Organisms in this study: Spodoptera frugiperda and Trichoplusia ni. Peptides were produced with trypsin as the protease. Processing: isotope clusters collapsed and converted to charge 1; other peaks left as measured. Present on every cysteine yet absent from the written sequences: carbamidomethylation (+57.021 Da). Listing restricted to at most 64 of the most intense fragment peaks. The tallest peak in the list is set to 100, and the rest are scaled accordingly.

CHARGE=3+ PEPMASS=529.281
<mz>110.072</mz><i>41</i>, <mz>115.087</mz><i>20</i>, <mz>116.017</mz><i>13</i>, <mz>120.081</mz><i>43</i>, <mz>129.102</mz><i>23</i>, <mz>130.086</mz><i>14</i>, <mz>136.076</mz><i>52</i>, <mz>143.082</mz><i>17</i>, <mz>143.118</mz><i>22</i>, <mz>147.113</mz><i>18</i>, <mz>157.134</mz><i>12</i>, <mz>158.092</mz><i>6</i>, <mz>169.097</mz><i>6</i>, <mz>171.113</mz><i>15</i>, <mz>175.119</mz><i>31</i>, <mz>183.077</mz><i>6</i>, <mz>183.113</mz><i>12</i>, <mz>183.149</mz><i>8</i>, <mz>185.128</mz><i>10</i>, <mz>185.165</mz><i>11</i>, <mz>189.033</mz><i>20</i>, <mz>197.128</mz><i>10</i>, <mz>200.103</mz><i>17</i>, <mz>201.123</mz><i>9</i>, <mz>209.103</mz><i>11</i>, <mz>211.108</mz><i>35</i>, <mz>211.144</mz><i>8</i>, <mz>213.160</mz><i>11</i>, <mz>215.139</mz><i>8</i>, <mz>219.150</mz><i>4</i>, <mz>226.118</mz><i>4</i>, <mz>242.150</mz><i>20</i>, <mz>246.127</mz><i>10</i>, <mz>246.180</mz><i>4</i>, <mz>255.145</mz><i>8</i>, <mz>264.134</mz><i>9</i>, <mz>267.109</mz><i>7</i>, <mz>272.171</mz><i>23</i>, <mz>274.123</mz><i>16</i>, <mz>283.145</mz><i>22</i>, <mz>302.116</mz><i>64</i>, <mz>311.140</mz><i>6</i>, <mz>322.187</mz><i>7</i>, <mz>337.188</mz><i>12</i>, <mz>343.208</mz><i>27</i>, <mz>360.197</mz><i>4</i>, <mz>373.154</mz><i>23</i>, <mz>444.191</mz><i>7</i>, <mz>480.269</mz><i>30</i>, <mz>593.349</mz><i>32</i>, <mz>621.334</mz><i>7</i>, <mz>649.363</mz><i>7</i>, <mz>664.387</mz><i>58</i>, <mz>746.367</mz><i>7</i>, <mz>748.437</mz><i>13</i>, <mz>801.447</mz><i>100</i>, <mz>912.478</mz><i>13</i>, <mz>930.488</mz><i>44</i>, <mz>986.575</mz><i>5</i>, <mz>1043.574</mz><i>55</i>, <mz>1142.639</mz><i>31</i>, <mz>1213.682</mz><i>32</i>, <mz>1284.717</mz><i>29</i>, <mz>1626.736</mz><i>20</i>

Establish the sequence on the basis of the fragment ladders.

A neutral mass of 1584.821 Da follows from the precursor at m/z 529.281 with charge 3+.

y ladder from the C-terminus, baseline water + proton = 19.018:
y1 175.119: +156.101 = R
y2 272.171: +97.052 = P
y3 343.208: +71.037 = A
y4 480.269: +137.061 = H
y5 593.349: +113.080 = L/I
y6 664.387: +71.038 = A
y7 801.447: +137.060 = H
y8 930.488: +129.041 = E
y9 1043.574: +113.086 = L/I
y10 1142.639: +99.065 = V
y11 1213.682: +71.043 = A
y12 1284.717: +71.035 = A
Last y ion to whole peptide (MH+): 301.11 = maybe D + W; order not shown

b series, read from the N-terminus, starting from a proton (1.007):
b1 189.033: +188.026 = C(+57.02) with the terminal +27.99
b2 302.116: +113.083 = L/I
b3 373.154: +71.038 = A
b4 444.191: +71.037 = A

Sequence matched: (fo)-CLAAVLEHALHAPR (theoretical mass 1584.819 Da). Note that the steps do not separate L from I.

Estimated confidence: 90%
Ion assignments:
y1: 175.119
y2: 272.171
y3: 343.208
y4: 480.269
y5: 593.349
y6: 664.387
y7: 801.447
y8: 930.488
y9: 1043.574
y10: 1142.639
y11: 1213.682
y12: 1284.717
b1: 189.033
b2: 302.116
b3: 373.154
b4: 444.191
y1-NH3: 158.092
y2-NH3: 255.145
y8-H2O: 912.478
a2: 274.123
int(AA-CO): 115.087
int(AA): 143.082
int(AV-CO): 143.118
int(LA-CO): 157.134
int(AP): 169.097
int(AV): 171.113
int(LA): 185.128
int(VL-CO): 185.165
int(HA): 209.103
int(VL): 213.160
int(AAV): 242.150
int(EH): 267.109
int(HAL): 322.187
imm(H): 110.072